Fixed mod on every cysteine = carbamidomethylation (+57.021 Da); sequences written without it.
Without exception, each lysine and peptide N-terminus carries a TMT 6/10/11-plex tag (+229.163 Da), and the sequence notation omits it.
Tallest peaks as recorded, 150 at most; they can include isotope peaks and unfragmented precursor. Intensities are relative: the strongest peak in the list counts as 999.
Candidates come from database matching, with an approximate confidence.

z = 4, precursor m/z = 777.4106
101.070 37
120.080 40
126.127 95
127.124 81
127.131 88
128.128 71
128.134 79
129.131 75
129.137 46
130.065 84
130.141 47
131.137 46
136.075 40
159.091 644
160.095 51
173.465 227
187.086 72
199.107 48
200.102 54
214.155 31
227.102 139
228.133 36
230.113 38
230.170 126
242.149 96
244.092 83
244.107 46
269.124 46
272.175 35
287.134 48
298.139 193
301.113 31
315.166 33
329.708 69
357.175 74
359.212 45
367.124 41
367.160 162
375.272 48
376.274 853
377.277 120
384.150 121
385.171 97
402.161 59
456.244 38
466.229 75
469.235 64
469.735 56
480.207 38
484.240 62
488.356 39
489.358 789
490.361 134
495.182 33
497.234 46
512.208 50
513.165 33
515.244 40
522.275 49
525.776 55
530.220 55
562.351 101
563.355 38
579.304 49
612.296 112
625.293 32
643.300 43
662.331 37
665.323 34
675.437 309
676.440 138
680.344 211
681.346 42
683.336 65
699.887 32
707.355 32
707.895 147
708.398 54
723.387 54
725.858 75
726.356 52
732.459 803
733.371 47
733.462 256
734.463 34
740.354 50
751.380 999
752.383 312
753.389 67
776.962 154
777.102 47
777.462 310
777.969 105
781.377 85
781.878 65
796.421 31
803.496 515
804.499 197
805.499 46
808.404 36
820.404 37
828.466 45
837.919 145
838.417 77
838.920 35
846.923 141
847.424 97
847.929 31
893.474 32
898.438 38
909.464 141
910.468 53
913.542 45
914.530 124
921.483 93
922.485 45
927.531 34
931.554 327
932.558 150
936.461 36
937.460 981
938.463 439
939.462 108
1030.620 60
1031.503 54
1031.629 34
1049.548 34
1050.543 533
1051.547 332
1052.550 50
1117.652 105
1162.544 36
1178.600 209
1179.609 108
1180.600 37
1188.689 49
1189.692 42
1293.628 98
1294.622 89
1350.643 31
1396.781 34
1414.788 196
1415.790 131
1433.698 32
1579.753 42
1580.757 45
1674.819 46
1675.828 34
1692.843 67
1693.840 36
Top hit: EYGTAWLQDGTQLPEASVQAGWLK (prob. 99%)
PTMs: only the fixed ones; Chemical formula: C136[13C]8H218N32[15N]2O42; Calculated monoisotopic mass: 3105.6177 Da; Bonds covered: 21 of 23; Species: Chaetomium thermophilum; Stretches of unproven order: G3-T4, P14-E15
Matched peaks:
101.070  immonium Q
126.127  reporter ion
127.124  reporter ion
127.131  reporter ion
128.128  reporter ion
128.134  reporter ion
129.131  reporter ion
129.137  reporter ion
130.141  reporter ion
131.137  reporter ion
136.075  immonium Y
159.091  immonium W
160.095  immonium W isotope
199.107  PE-CO internal
200.102  QA internal
214.155  LQ-CO internal
227.102  PE internal
228.133  VQ internal
230.113  TQ internal
230.170  whole tag
242.149  LQ internal
244.092  QD internal
244.107  GW internal
269.124  GTQ-H2O internal
287.134  GTQ internal
298.139  PEA internal
301.113  QDG internal
315.166  SVQ internal
329.708  y3-NH3++
357.175  LQD internal
359.212  b1
376.274  y1
377.277  y1 isotope
385.171  PEAS internal
402.161  QDGT internal
484.240  PEASV internal
489.358  y2
490.361  y2 isotope
522.275  b2
612.296  PEASVQ internal
662.331  b4-H2O
675.437  y3
676.440  y3 isotope
680.344  b4
681.346  b4 isotope
707.895  y11++
708.398  y11++ isotope
723.387  a5
732.459  y4
733.371  b5-H2O
733.462  y4 isotope
734.463  y4 2nd isotope
751.380  b5
752.383  b5 isotope
753.389  b5 2nd isotope
803.496  y5
804.499  y5 isotope
805.499  y5 2nd isotope
828.466  y13++
909.464  a6
910.468  a6 isotope
914.530  y6-NH3
931.554  y6
932.558  y6 isotope
937.460  b6
938.463  b6 isotope
939.462  b6 2nd isotope
1030.620  y7
1031.629  y7 isotope
1050.543  b7
1051.547  b7 isotope
1052.550  b7 2nd isotope
1117.652  y8
1178.600  b8
1179.609  b8 isotope
1188.689  y9
1189.692  y9 isotope
1293.628  b9
1294.622  b9 isotope
1350.643  b10
1396.781  y11-H2O
1414.788  y11
1415.790  y11 isotope
1433.698  b11-H2O
1579.753  b12
1580.757  b12 isotope
1674.819  b13-H2O
1675.828  b13-H2O isotope
1692.843  b13
1693.840  b13 isotope

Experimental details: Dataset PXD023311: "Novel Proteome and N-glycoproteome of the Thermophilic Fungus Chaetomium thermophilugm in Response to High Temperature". The material is from Thermochaetoides thermophila. The sample: strain: CGMCC 3.17990; material: mycelium; medium: CCM medium; time: 3 days growth; temperature: 30, 50 and 55 °C mixed in one TMT set; fraction: 5. Protease for the digest: trypsin. Mass spectrometer Q Exactive Plus, fragmentation HCD.